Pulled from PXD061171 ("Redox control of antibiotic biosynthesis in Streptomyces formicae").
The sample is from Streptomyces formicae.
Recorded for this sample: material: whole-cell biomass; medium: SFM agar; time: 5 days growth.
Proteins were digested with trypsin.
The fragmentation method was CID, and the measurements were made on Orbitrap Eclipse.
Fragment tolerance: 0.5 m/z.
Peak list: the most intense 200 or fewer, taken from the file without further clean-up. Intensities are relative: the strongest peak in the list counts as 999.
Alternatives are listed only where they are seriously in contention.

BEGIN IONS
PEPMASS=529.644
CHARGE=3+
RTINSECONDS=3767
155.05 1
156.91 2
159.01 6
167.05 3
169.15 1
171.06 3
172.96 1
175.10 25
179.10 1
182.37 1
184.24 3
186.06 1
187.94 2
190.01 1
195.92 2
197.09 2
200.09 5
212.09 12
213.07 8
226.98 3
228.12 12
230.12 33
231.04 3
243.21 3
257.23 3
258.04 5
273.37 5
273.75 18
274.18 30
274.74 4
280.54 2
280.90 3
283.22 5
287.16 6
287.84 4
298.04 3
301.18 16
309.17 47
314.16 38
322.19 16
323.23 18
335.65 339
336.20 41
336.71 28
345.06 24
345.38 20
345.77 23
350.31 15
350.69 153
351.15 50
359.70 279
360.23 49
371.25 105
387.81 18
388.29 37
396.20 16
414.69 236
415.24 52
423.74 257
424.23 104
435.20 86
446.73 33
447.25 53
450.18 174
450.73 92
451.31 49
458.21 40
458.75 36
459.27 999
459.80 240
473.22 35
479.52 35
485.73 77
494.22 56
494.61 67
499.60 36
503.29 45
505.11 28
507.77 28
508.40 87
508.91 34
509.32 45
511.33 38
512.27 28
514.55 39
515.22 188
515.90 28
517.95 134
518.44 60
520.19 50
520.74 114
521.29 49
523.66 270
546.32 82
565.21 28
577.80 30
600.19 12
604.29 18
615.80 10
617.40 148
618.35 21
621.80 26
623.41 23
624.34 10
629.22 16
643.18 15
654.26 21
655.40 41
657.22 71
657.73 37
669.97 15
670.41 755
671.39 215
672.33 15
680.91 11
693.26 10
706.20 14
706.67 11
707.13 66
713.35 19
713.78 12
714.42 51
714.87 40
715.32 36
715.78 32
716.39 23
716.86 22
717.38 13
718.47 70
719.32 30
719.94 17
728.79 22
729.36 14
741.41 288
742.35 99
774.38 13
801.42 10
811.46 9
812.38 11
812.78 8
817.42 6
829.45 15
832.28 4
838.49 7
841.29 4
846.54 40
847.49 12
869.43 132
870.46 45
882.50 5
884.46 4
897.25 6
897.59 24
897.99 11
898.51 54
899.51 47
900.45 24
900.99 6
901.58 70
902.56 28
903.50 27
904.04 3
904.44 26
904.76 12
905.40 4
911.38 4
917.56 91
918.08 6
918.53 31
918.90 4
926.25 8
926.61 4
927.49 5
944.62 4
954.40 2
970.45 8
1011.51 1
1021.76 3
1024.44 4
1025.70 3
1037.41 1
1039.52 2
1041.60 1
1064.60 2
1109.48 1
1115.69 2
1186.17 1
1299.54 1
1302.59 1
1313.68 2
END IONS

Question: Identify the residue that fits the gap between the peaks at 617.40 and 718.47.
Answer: gap=101.07; residue=threonine (T); residue mass=101.05

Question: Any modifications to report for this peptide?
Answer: Yes, the peptide has a TMTpro tag on the N-terminus.

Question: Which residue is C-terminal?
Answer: R = arginine.

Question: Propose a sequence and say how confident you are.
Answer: {"[TMTpro]-LQATQAPDLAVR": 0.99}

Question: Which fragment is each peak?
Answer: y1 (175.10) | y2 (274.18) | y6++ (335.65) | b4++ (359.70) | y7++ (371.25) | b5++ (423.74) | y8++ (435.20) | b6-H2O++ (450.18) | y4 (458.21) | b6++ (459.27) | y9++ (485.73) | b7++ (507.77) | a2 (518.44) | precursor-H2O+++ (523.66) | b2 (546.32) | b3 (617.40) | b3 M+1 (618.35) | y6 (670.41) | y6 M+1 (671.39) | b4 (718.47) | b4 M+1 (719.32) | y7 (741.41) | y7 M+1 (742.35) | b5 (846.54) | b5 M+1 (847.49) | y8 (869.43) | y8 M+1 (870.46) | b6 (917.56)

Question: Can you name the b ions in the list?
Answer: b2, b3, b4, b5, b6 and b7.

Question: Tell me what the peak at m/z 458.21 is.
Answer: Peak m/z 458.21 -> y4: the last 4 residues (LAVR), charge 1+.

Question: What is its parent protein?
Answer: Succinate dehydrogenase/fumarate reductase iron-sulfur subunit (J4032_05840, A0ABY3WEW5), residues 40 to 51; the same sequence is also encoded elsewhere (other genes: 1).

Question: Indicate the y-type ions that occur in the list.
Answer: y1, y2, y4, y6, y7, y8 and y9.